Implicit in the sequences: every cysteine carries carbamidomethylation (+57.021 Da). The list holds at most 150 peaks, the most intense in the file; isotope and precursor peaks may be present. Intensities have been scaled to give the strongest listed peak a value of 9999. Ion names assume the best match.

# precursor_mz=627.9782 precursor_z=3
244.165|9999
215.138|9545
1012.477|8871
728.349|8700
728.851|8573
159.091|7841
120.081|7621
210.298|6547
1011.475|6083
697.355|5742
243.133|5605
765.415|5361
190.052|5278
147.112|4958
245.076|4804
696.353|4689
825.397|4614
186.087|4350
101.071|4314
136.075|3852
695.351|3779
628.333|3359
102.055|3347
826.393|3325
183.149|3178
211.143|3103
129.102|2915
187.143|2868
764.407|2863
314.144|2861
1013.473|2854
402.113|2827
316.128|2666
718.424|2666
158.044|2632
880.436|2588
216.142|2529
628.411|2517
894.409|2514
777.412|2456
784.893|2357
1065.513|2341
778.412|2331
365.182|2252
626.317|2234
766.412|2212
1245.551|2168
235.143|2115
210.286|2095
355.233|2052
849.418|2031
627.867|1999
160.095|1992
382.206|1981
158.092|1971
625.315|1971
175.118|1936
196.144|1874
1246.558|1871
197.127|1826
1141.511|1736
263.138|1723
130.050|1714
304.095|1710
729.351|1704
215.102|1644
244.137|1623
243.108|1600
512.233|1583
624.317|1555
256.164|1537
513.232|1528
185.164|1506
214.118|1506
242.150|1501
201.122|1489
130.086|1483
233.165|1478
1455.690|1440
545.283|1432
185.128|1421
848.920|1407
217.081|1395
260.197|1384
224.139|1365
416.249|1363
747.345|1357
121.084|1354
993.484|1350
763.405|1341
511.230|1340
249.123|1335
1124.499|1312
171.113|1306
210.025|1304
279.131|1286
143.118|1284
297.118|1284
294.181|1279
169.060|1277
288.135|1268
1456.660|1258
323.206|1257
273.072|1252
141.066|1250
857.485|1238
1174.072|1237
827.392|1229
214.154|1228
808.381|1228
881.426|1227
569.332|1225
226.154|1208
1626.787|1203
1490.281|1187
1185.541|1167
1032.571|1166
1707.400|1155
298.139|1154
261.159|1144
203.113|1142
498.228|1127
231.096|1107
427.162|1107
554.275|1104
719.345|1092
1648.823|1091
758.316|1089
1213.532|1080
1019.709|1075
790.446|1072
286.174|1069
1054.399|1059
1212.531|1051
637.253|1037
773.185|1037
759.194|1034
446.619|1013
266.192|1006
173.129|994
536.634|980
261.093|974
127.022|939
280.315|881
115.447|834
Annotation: none made
Putative IDs: no peptide assigned
Observed mass: 1880.913 Da

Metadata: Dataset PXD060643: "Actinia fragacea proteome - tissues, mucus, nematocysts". Biological source: Actinia fragacea. The enzyme used for digestion was trypsin. Analysis was carried out on Q Exactive HF.